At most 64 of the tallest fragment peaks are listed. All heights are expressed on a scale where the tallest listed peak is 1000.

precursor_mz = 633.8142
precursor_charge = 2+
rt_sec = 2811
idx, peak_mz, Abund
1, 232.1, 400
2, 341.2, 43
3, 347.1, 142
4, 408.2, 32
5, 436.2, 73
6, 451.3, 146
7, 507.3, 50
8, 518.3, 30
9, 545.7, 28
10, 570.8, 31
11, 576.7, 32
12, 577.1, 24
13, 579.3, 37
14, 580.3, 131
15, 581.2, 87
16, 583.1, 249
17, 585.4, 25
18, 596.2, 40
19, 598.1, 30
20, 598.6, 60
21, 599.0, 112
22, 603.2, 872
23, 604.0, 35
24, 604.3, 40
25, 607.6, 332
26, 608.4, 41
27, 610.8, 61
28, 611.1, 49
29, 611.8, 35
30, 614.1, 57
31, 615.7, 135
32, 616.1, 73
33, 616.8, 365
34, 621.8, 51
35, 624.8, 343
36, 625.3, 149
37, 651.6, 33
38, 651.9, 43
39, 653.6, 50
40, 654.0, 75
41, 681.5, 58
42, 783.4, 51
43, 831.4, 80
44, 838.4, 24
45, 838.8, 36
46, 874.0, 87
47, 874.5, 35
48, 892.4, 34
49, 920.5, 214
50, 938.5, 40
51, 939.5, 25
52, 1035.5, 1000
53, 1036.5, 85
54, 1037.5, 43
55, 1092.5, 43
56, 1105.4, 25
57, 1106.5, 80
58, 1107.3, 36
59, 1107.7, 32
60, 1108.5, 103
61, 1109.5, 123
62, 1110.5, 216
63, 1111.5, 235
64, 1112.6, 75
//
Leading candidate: (+304.21)-MAEFHDGR
Reliability: 99%
Mods: a TMTpro tag on the N-terminus
Mass error: -0.7 ppm
Cleavages seen: 6 of 7
From protein: Flagellar hook-length control protein FliK (KY5_7610, A0A291QM47)
Position in protein: 133-140
Residues the ladder does not order: E3-F4
Peak annotations: y2 232.1, y3 347.1, y7 831.4, b1 436.2, b2 507.3, b4 783.4, b5 920.5, b6 1035.5, b7 1092.5, a1 408.2, a5 892.4, precursor-H2O++ 624.8, b6 isotope 1036.5

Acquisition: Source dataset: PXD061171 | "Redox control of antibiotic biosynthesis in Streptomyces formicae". organism=Streptomyces formicae. Experimental condition: material: whole-cell biomass; medium: SFM agar; time: 5 days growth. The proteins had been digested by trypsin. The spectra come from Orbitrap Eclipse, and fragmentation was by CID. Fragments were measured at unit resolution, so match them within 0.5 m/z.